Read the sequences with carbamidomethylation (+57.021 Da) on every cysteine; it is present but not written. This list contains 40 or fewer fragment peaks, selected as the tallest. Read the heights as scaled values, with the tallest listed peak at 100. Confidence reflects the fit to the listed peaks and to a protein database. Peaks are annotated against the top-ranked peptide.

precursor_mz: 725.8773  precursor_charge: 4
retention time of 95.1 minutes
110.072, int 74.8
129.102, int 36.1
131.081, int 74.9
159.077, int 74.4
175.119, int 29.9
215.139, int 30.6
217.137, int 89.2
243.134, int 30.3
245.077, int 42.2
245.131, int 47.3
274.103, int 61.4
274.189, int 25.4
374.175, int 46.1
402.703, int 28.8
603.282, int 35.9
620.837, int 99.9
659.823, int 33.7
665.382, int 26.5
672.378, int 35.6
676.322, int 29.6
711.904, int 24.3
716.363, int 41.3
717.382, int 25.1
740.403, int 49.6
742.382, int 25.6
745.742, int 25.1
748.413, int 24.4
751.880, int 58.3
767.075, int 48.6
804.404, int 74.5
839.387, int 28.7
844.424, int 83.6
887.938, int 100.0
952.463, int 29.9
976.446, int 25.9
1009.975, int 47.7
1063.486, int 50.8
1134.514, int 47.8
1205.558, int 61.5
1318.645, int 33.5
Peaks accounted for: 175.119 y1 +R; 804.404 y8; 402.703 y8(2+); 767.075 y23(3+); 245.131 b2 +ML; 374.175 b3 +E; 740.403 y8-64; 217.137 a2; 110.072 H immonium
Candidates:
  MLEIDPQKVNIHGGAVSLGHPIGM[+15.9949]SGAR: 60%
  none of these: 40%
Neutral mass: 2899.480 Da
Probable second peptide in the scan: SADESGQALLAASHYASDEVR (3+), giving 159.077 b2; 274.103 b3; 274.189 y2; 676.322 y6; 839.387 y7; 976.446 y8; 1063.486 y9; 1134.514 y10; 1205.558 y11; 1318.645 y12

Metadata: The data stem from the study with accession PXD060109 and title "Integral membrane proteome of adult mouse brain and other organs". This sample is of Mus musculus origin. The sample: genotype: wild type; material: heart; extract: integral membrane fraction (carbonate-extracted); time: adult. Digested with trypsin.